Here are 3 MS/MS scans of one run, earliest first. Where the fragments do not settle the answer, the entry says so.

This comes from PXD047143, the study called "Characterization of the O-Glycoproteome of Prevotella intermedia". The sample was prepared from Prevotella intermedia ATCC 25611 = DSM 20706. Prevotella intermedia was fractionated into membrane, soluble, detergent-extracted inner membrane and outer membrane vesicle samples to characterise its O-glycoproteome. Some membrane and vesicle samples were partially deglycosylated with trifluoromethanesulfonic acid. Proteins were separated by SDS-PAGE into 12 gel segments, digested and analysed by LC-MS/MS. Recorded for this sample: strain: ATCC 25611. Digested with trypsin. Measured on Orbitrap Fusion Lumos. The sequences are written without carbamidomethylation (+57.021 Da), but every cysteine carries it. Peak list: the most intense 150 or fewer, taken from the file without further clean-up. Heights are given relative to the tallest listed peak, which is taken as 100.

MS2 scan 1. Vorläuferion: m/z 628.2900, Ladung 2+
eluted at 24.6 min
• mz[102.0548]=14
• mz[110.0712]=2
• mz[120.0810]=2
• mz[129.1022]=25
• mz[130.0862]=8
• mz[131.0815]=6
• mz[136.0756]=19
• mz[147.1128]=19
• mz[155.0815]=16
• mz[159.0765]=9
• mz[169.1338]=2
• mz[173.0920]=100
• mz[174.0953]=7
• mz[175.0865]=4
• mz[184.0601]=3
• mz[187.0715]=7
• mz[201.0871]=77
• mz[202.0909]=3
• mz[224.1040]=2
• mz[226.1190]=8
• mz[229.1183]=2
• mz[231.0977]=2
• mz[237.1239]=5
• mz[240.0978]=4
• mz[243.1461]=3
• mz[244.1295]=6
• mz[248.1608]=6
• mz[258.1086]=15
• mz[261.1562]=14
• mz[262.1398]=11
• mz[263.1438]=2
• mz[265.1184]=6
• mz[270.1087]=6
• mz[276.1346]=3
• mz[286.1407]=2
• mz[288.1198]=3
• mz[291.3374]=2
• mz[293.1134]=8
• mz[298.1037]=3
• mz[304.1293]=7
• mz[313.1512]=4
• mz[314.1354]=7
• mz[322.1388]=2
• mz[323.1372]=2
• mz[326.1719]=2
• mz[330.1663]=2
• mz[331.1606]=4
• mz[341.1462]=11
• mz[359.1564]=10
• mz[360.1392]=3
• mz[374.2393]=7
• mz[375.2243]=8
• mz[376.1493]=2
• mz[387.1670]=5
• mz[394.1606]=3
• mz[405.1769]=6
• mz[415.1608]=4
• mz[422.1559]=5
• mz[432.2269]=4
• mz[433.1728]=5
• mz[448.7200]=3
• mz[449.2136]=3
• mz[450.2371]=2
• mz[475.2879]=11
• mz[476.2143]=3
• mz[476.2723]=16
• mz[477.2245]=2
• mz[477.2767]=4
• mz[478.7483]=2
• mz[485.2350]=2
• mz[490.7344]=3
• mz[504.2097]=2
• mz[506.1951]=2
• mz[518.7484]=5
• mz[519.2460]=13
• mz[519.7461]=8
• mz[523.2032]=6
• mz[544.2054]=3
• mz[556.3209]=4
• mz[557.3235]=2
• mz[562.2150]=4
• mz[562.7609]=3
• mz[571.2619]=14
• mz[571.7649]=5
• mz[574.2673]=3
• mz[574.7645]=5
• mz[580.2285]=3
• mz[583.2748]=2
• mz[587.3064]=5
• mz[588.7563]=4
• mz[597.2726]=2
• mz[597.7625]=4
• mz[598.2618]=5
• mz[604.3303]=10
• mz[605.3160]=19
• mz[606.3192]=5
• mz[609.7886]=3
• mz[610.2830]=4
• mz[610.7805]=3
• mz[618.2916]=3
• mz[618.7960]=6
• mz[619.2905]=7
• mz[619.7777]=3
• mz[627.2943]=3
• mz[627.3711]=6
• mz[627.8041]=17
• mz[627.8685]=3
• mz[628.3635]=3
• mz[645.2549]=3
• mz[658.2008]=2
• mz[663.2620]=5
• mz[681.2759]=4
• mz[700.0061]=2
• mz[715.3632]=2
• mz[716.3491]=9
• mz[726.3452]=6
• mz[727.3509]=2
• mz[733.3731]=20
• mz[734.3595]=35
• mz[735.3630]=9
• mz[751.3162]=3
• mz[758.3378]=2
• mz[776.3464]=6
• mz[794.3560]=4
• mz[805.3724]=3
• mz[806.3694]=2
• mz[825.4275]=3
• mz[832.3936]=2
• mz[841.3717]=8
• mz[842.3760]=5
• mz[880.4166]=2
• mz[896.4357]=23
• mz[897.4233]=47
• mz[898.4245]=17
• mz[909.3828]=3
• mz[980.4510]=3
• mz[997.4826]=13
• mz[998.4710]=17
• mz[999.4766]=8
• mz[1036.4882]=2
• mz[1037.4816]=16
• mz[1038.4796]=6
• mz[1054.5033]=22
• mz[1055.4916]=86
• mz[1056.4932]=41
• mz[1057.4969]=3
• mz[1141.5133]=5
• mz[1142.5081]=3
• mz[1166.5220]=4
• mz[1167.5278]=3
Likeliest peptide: AEGTYEETLN[Deamidated]K
ID confidence: medium
Marked peaks:
mz,ion
147.1128,y1+
262.1398,y2+
375.2243,y3+
476.2723,y4+
605.3160,y5+
734.3595,y6+
897.4233,y7+
449.2136,y7++
998.4710,y8+
1055.4916,y9+
201.0871,b2+
258.1086,b3+
359.1564,b4+
129.1022,y1-H2O+
130.0862,y1-NH3+
244.1295,y2-H2O+
587.3064,y5-H2O+
716.3491,y6-H2O+
980.4510,y8-H2O+
490.7344,y8-H2O++
1037.4816,y9-H2O+
519.2460,y9-H2O++
1166.5220,y10-H2O+
240.0978,b3-H2O+
341.1462,b4-H2O+
504.2097,b5-H2O+
173.0920,a2+
331.1606,a4+
619.7777,p-NH3++
131.0815,int GT-CO
159.0765,int GT
187.0715,int EG
229.1183,int LN[Deamidated]
231.0977,int ET
237.1239,int TY-CO
265.1184,int TY
270.1087,int EGT-H2O
288.1198,int EGT
293.1134,int YE
304.1293,int GTY-H2O
322.1388,int GTY
330.1663,int TLN[Deamidated]
360.1392,int EET
376.1493,int TYE-H2O
394.1606,int TYE
422.1559,int YEE
523.2032,int TYEE
102.0548,imm(E)
136.0756,imm(Y)
174.0953,a2+ M+1
202.0909,b2+ M+1
263.1438,y2+ M+1
477.2767,y4+ M+1
519.7461,y9-H2O++ M+1
606.3192,y5+ M+1
735.3630,y6+ M+1
898.4245,y7+ M+1
999.4766,y8+ M+1
1038.4796,y9-H2O+ M+1
1056.4932,y9+ M+1
1057.4969,y9+ M+2
1167.5278,y10-H2O+ M+1

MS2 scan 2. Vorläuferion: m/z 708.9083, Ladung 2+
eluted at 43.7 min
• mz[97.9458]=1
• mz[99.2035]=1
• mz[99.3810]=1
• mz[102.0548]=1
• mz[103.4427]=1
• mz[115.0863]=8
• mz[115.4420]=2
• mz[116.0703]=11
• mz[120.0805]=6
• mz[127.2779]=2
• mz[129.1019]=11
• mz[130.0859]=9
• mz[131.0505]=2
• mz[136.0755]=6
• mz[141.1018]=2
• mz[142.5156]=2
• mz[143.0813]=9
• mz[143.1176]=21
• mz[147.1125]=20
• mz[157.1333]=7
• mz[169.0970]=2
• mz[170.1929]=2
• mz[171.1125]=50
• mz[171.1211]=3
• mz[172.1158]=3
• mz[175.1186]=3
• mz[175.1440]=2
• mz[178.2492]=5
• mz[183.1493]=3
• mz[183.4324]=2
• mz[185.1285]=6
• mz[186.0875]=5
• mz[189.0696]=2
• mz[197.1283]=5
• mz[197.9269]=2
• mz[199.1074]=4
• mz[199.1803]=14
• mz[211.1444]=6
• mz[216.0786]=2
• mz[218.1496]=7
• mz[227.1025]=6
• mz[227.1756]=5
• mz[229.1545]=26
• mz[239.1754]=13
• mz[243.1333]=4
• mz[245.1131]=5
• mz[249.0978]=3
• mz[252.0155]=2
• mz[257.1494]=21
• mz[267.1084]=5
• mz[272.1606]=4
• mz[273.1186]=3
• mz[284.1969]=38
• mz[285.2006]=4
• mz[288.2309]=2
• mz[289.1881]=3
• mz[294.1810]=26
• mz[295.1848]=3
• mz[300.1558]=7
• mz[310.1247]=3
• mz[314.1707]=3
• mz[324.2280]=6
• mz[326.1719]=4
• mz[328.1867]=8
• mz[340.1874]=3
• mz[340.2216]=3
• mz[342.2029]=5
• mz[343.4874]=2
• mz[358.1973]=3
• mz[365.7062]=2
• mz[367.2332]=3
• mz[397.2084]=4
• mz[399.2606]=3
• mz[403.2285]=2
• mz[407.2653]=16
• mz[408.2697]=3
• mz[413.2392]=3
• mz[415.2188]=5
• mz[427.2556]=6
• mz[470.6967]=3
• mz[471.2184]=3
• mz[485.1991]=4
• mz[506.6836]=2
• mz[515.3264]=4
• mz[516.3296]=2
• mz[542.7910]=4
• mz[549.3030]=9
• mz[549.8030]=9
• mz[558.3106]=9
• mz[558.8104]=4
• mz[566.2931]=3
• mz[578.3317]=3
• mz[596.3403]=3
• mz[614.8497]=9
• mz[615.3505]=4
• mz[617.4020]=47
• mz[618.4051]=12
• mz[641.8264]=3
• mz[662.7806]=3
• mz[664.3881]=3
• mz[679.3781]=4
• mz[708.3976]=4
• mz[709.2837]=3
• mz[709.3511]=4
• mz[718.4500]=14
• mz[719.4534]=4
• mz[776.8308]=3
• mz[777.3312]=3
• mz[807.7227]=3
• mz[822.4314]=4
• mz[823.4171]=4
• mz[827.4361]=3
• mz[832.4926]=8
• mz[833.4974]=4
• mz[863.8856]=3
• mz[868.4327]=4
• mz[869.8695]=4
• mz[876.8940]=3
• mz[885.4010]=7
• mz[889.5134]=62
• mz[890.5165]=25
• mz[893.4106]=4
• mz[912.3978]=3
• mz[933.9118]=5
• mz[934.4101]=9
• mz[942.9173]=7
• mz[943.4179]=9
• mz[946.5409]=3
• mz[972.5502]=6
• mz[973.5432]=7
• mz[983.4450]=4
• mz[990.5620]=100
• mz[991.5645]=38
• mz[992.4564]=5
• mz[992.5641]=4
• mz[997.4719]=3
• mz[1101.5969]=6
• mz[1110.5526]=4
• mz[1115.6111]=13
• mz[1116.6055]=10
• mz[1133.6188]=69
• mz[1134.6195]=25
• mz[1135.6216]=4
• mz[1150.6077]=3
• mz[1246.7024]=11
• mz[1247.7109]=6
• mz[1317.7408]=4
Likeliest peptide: VAIE[Methyl]TGNTPLLFK
ID confidence: fairly high
Elemental formula: C66H109N15O19
Backbone bonds with an ion: 11 of 12
Stretches of unproven order: P9-L10
Marked peaks:
mz,ion
147.1125,y1+
294.1810,y2+
407.2653,y3+
617.4020,y5+
718.4500,y6+
832.4926,y7+
889.5134,y8+
990.5620,y9+
1133.6188,y10+
1246.7024,y11+
1317.7408,y12+
171.1125,b2+
284.1969,b3+
427.2556,b4+
129.1019,y1-H2O+
130.0859,y1-NH3+
972.5502,y9-H2O+
973.5432,y9-NH3+
1115.6111,y10-H2O+
558.3106,y10-H2O++
614.8497,y11-H2O++
143.1176,a2+
399.2606,a4+
157.1333,int AI-CO
183.1493,int PL-CO
185.1285,int AI
199.1074,int TP
199.1803,int LL-CO
211.1444,int PL
227.1025,int E[Methyl]T-H2O
227.1756,int LL
229.1545,int IE[Methyl]-CO
245.1131,int E[Methyl]T
257.1494,int IE[Methyl]
273.1186,int TGN
324.2280,int PLL
328.1867,int AIE[Methyl]
340.1874,int IE[Methyl]T-H2O
358.1973,int IE[Methyl]T
415.2188,int IE[Methyl]TG
120.0805,imm(F)
172.1158,b2+ M+1
285.2006,b3+ M+1
295.1848,y2+ M+1
408.2697,y3+ M+1
558.8104,y10-H2O++ M+1
615.3505,y11-H2O++ M+1
618.4051,y5+ M+1
719.4534,y6+ M+1
833.4974,y7+ M+1
890.5165,y8+ M+1
991.5645,y9+ M+1
992.5641,y9+ M+2
1116.6055,y10-H2O+ M+1
1134.6195,y10+ M+1
1135.6216,y10+ M+2
1247.7109,y11+ M+1

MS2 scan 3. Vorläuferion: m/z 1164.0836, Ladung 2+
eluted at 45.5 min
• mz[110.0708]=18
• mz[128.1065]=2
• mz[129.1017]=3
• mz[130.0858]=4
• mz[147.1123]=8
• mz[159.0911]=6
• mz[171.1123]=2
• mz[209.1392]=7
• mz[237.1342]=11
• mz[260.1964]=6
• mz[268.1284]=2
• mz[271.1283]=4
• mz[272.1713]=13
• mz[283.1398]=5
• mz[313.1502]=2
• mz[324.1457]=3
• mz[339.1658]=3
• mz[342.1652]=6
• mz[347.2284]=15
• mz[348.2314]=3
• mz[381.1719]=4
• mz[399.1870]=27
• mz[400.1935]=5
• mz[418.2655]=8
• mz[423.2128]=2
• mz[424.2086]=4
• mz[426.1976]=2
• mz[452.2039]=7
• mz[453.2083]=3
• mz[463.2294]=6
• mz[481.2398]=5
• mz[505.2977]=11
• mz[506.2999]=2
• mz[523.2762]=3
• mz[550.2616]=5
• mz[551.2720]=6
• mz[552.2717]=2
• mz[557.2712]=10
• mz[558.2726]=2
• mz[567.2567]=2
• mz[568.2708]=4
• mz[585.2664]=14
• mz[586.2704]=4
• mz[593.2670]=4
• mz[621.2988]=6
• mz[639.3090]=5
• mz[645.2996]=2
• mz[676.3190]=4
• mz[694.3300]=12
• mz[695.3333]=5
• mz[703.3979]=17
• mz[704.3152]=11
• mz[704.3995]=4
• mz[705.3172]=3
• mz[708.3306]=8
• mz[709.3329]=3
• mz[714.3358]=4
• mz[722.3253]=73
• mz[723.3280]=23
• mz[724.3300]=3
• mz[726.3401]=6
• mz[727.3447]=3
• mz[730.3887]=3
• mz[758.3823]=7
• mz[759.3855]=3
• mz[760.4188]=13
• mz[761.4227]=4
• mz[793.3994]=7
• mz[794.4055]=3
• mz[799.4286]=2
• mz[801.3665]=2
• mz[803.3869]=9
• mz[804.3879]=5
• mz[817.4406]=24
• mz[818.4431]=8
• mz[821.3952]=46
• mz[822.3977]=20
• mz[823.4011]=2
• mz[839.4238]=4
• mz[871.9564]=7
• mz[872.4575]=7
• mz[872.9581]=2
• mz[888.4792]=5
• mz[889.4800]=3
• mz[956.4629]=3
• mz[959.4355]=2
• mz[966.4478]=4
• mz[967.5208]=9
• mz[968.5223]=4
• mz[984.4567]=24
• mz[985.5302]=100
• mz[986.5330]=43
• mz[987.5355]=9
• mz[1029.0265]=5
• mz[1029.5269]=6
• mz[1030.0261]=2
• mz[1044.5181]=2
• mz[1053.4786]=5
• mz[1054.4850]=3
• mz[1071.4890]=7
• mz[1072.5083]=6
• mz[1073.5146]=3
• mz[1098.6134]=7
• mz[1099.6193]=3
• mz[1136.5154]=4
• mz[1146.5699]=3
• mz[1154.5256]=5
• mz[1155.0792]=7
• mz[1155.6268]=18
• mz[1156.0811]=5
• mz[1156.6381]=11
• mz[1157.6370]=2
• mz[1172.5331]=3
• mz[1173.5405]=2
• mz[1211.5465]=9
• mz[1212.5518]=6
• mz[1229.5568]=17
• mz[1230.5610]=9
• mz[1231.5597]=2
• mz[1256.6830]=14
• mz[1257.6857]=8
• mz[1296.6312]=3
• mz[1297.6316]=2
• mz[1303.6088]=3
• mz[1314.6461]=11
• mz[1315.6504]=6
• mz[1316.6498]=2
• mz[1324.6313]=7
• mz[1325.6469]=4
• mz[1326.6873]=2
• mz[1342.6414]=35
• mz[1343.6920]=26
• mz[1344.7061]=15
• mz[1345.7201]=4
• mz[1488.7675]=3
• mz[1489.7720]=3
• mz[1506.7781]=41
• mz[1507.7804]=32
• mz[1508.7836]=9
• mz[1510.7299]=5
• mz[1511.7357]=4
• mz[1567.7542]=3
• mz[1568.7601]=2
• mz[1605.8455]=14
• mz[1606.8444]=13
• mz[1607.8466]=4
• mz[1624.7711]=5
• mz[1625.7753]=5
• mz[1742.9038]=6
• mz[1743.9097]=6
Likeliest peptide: [Acetyl]-IDAGWHVYSTGLPAGGPTSASIK
ID confidence: fairly high
Elemental formula: C105H159N27O33
Backbone bonds with an ion: 20 of 22
Stretches of unproven order: I1-D2, P17-T18
Marked peaks:
mz,ion
147.1123,y1+
260.1964,y2+
347.2284,y3+
418.2655,y4+
505.2977,y5+
703.3979,y7+
760.4188,y8+
817.4406,y9+
888.4792,y10+
985.5302,y11+
1098.6134,y12+
1155.6268,y13+
1256.6830,y14+
1506.7781,y16+
1605.8455,y17+
1742.9038,y18+
871.9564,y18++
1029.0265,y21++
271.1283,b2+
342.1652,b3+
399.1870,b4+
585.2664,b5+
722.3253,b6+
821.3952,b7+
984.4567,b8+
1071.4890,b9+
1172.5331,b10+
1229.5568,b11+
1342.6414,b12+
1510.7299,b14+
1567.7542,b15+
1624.7711,b16+
129.1017,y1-H2O+
130.0858,y1-NH3+
799.4286,y9-H2O+
967.5208,y11-H2O+
1326.6873,y15-NH3+
1488.7675,y16-H2O+
381.1719,b4-H2O+
567.2567,b5-H2O+
704.3152,b6-H2O+
803.3869,b7-H2O+
966.4478,b8-H2O+
1053.4786,b9-H2O+
1154.5256,b10-H2O+
1211.5465,b11-H2O+
1324.6313,b12-H2O+
128.1065,a1+
557.2712,a5+
694.3300,a6+
793.3994,a7+
956.4629,a8+
1314.6461,a12+
1155.0792,p-H2O++
171.1123,int GL
209.1392,int HV-CO
237.1342,int HV
283.1398,int PAGG
313.1502,int GGPT
324.1457,int WH
423.2128,int WHV
452.2039,int AGWH
481.2398,int PAGGPT
110.0708,imm(H)
159.0911,imm(W)
348.2314,y3+ M+1
400.1935,b4+ M+1
453.2083,int AGWH M+1
506.2999,y5+ M+1
558.2726,a5+ M+1
586.2704,b5+ M+1
695.3333,a6+ M+1
704.3995,y7+ M+1
705.3172,b6-H2O+ M+1
723.3280,b6+ M+1
724.3300,b6+ M+2
761.4227,y8+ M+1
794.4055,a7+ M+1
804.3879,b7-H2O+ M+1
818.4431,y9+ M+1
822.3977,b7+ M+1
823.4011,b7+ M+2
872.4575,y18++ M+1
872.9581,y18++ M+2
889.4800,y10+ M+1
968.5223,y11-H2O+ M+1
986.5330,y11+ M+1
987.5355,y11+ M+2
1029.5269,y21++ M+1
1030.0261,y21++ M+2
1054.4850,b9-H2O+ M+1
1099.6193,y12+ M+1
1156.6381,y13+ M+1
1157.6370,y13+ M+2
1173.5405,b10+ M+1
1212.5518,b11-H2O+ M+1
1230.5610,b11+ M+1
1231.5597,b11+ M+2
1257.6857,y14+ M+1
1315.6504,a12+ M+1
1316.6498,a12+ M+2
1489.7720,y16-H2O+ M+1
1507.7804,y16+ M+1
1508.7836,y16+ M+2
1511.7357,b14+ M+1
1568.7601,b15+ M+1
1606.8444,y17+ M+1
1607.8466,y17+ M+2
1625.7753,b16+ M+1
1743.9097,y18+ M+1